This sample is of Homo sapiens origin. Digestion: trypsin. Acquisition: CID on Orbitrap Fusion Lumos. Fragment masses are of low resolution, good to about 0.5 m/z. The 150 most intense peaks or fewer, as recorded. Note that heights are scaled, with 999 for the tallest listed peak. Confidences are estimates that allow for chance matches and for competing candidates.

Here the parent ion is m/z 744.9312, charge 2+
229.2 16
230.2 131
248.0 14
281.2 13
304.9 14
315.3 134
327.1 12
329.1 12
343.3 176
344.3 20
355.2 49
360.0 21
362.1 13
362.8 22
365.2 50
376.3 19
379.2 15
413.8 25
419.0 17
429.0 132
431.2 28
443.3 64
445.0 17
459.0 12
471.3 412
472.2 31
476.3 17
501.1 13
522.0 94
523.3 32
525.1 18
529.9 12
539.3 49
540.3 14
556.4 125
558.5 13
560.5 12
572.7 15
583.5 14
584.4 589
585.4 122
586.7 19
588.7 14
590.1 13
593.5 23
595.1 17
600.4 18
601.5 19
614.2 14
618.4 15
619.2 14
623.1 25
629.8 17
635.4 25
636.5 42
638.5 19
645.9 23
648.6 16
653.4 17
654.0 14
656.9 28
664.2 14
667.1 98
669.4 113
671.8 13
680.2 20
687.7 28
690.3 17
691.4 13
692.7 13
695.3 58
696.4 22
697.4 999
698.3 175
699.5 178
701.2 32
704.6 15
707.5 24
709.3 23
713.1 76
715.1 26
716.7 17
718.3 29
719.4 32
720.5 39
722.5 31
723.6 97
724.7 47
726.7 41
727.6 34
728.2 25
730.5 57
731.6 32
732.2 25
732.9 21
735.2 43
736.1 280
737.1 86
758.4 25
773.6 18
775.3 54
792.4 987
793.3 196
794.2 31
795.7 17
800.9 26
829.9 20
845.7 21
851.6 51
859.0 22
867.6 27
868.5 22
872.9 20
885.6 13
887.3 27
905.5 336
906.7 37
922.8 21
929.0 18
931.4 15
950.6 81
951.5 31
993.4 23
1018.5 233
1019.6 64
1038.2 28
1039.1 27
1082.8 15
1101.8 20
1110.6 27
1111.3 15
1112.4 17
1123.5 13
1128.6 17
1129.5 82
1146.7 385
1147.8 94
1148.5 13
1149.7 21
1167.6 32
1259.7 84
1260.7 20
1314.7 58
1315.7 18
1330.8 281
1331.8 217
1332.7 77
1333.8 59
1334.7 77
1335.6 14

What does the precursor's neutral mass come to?
First m/z − 1.00728, then × 2: 1487.848 Da.

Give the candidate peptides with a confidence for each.
[+229.1629]-LQLIPGVC[+57.0215]GFR, probability 99%

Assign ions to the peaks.
315.3: a1 | 343.3: b1 | 443.3: a2 | 471.3: b2 | 472.2: b2 iso1 | 539.3: y4 | 540.3: y4 iso1 | 556.4: a3 | 584.4: b3 | 585.4: b3 iso1 | 669.4: a4 | 695.3: y6 | 696.4: y6 iso1 | 697.4: b4 | 698.3: b4 iso1 | 736.1: prec-H2O++ | 792.4: y7 | 793.3: y7 iso1 | 851.6: b6 | 905.5: y8 | 906.7: y8 iso1 | 950.6: b7 | 951.5: b7 iso1 | 1018.5: y9 | 1019.6: y9 iso1 | 1110.6: b8 | 1129.5: y10-NH3 | 1146.7: y10 | 1147.8: y10 iso1 | 1149.7: b9-H2O | 1167.6: b9 | 1314.7: b10 | 1315.7: b10 iso1

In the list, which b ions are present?
b1, b2, b3, b4, b6, b7, b8, b9 and b10.

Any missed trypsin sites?
No missed cleavages.

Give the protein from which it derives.
Kynureninase (KYNU, Q16719), residues 320 to 330.